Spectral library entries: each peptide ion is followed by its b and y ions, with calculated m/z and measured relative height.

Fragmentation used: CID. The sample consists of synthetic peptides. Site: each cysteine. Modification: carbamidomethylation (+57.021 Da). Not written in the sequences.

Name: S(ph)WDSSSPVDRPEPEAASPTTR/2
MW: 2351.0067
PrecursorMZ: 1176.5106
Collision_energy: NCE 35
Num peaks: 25
474.267 2 y4
561.299 2 y5
632.336 2 y6
647.759 6 b11²⁺
656.336 57 y12²⁺
703.373 9 y7
713.850 2 y13²⁺
811.910 13 y15²⁺
855.426 6 y16²⁺
898.942 5 y17²⁺
926.329 2 b8
929.469 22 y9
942.458 100 y18²⁺
988.407 1 b18²⁺
999.972 17 y19²⁺
1041.356 2 b9
1058.511 1 y10
1093.011 39 y20²⁺
1155.564 6 y11
1197.457 1 b10
1294.510 3 b11
1311.665 17 y12
1423.553 5 b12
1426.692 1 y13
1649.648 2 b14

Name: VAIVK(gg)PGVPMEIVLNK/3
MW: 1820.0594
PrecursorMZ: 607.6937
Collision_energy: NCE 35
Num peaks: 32
261.156 3 y2
284.197 12 b3
358.221 2 y6²⁺
374.240 4 y3
383.265 8 b4
390.242 2 b7²⁺
439.777 5 b8²⁺
472.268 100 y8²⁺
473.308 69 y4
488.303 3 b9²⁺
521.802 3 y9²⁺
550.313 2 y10²⁺
553.823 3 b10²⁺
586.392 8 y5
598.839 38 y11²⁺
618.344 1 b11²⁺
625.403 26 b5
674.886 7 b12²⁺
715.435 9 y6
719.908 36 y12²⁺
722.456 1 b6
724.421 2 b13²⁺
769.442 43 y13²⁺
779.477 3 b7
780.963 4 b14²⁺
825.984 45 y14²⁺
837.984 3 b15²⁺
846.475 6 y7
861.503 13 y15²⁺
878.546 35 b8
943.528 22 y8
1196.671 6 y11

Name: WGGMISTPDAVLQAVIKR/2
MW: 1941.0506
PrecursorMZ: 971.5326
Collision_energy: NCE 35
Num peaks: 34
301.130 2 b3
303.214 1 y2
416.298 4 y3
432.170 4 b4
515.366 3 y4
545.254 8 b5
586.404 6 y5
605.369 4 y11²⁺
632.286 1 b6
655.893 2 y12²⁺
699.409 5 y13²⁺
714.462 6 y6
733.334 4 b7
755.951 6 y14²⁺
821.471 3 y15²⁺
827.546 14 y7
830.387 1 b8
849.982 9 y16²⁺
878.493 4 y17²⁺
884.477 1 b17²⁺
926.615 7 y8
945.413 9 b9
997.652 21 y9
1112.679 3 y10
1115.519 2 b11
1209.731 100 y11
1310.779 23 y12
1356.662 2 b13
1397.811 45 y13
1427.699 1 b14
1510.895 7 y14
1526.767 2 b15
1639.851 2 b16
1767.946 3 b17

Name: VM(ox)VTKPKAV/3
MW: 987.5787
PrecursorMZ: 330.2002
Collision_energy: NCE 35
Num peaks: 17
118.086 3 y1
189.123 2 y2
207.639 15 y4²⁺
247.111 15 b2
271.687 4 y5²⁺
288.165 14 b5²⁺
317.218 2 y3
322.211 5 y6²⁺
346.180 6 b3
371.745 37 y7²⁺
400.739 3 b7²⁺
414.271 47 y4
436.257 11 b8²⁺
445.262 100 y8²⁺
447.227 12 b4
542.366 2 y5
643.414 3 y6